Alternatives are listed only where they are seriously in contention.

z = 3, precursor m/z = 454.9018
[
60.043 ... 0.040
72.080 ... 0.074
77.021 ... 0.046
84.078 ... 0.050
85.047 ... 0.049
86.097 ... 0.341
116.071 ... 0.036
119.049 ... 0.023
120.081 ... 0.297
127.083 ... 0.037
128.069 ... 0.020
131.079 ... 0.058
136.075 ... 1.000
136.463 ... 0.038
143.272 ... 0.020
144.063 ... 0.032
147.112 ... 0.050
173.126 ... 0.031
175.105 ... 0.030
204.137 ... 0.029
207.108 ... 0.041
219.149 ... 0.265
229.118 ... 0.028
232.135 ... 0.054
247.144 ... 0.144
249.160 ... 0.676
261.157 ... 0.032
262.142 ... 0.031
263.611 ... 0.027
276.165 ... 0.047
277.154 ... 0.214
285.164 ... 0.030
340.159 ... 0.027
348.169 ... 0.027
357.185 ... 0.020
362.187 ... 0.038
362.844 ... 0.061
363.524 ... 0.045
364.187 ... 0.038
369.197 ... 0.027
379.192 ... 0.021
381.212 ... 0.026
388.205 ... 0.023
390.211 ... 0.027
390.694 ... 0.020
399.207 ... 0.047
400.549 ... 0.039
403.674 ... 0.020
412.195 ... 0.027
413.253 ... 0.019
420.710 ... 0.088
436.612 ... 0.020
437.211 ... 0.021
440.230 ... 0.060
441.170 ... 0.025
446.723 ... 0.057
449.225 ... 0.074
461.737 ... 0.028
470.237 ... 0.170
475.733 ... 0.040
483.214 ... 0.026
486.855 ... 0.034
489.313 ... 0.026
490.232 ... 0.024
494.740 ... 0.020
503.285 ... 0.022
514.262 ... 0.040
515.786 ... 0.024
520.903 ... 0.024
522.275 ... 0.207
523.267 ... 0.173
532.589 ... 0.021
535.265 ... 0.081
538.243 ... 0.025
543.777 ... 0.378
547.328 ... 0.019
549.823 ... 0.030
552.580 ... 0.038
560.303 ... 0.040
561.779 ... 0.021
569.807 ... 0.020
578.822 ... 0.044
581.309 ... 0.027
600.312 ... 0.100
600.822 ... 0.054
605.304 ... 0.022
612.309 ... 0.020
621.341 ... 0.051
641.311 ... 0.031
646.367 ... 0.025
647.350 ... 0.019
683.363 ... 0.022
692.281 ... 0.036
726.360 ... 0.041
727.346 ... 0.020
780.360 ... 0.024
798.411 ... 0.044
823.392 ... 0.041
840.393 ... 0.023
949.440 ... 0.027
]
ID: YLFVNDK(carb)AHGR (prob. 0.80)
Measured neutral mass: 1361.684 Da
Matched peaks: {"136.075": "imm(Y)", "249.160": "a2", "543.777": "y9 2+", "86.097": "imm(L/I)", "120.081": "imm(F)", "219.149": "internal-FV-CO", "277.154": "b2", "470.237": "y8 2+", "247.144": "internal-FV", "600.312": "y10 2+", "420.710": "y7 2+", "535.265": "y9-NH3 2+", "449.225": "precursor-NH3 3+", "72.080": "imm(V)", "440.230": "y4", "232.135": "y2", "823.392": "y7-NH3", "726.360": "y6", "261.157": "internal-LF", "369.197": "y3", "412.195": "y7-NH3 2+", "840.393": "y7"}

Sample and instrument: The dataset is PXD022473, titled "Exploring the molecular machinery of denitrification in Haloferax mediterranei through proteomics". Sample origin: Haloferax mediterranei ATCC 33500. Conditions of this sample: strain: R-4 (ATCC 33500); material: membrane fraction (detergent micelles); genotype: wild type; treatment: anaerobic with 50 mM nitrate (denitrifying); time: 6 days anaerobic incubation; medium: 20% salt water with 0.5% yeast extract; extract: Triton X-100 solubilised membrane proteins; method: reversed-phase peptide LC, positive ESI QTOF, Auto MS/MS. Digested with trypsin. The method of fragmentation was CID.